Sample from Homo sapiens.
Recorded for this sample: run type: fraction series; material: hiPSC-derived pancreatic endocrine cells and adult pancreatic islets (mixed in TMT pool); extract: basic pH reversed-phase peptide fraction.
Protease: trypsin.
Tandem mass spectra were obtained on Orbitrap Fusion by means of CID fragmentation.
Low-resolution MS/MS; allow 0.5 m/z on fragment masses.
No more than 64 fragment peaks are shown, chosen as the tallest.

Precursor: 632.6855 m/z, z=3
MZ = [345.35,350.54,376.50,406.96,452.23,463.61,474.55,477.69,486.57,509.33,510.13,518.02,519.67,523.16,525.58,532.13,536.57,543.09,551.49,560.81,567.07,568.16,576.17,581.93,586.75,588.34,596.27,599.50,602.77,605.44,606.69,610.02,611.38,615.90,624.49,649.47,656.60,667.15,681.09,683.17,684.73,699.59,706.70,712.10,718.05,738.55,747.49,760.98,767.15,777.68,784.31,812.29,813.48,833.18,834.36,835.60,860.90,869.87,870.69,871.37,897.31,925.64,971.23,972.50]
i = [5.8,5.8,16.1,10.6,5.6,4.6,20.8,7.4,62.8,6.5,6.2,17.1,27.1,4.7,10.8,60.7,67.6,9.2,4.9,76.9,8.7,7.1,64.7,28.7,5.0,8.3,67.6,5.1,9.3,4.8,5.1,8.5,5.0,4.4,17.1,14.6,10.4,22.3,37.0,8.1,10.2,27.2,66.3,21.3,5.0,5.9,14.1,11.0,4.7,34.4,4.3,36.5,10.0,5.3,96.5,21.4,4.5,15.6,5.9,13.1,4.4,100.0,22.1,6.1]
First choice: [+229.1629]-DEPQLLHGAGIC[+57.0215]K[+229.1629] (very high)
Elemental formula: C77[13C]8H140N20[15N]2O24S | Theoretical neutral mass: 1895.0341 Da | Error: +0.3 ppm | Matched intensity: 49% | Cleavages seen: 11 of 12 | Neutral mass: 1895.035 Da | Cleavage: one end was not made by the enzyme | Stretches of unproven order: P3-Q4
Matched peaks: 376.50 [y1+] | 536.57 [y2+] | 649.47 [y3+] | 706.70 [y4+] | 777.68 [y5+] | 486.57 [y7++] | 543.09 [y8++] | 599.50 [y9++] | 712.10 [y11++] | 345.35 [b1+] | 474.55 [b2+] | 699.59 [b4+] | 925.64 [b6+] | 463.61 [b6++] | 532.13 [b7++] | 596.27 [b9++] | 624.49 [b10++] | 681.09 [b11++] | 760.98 [b12++]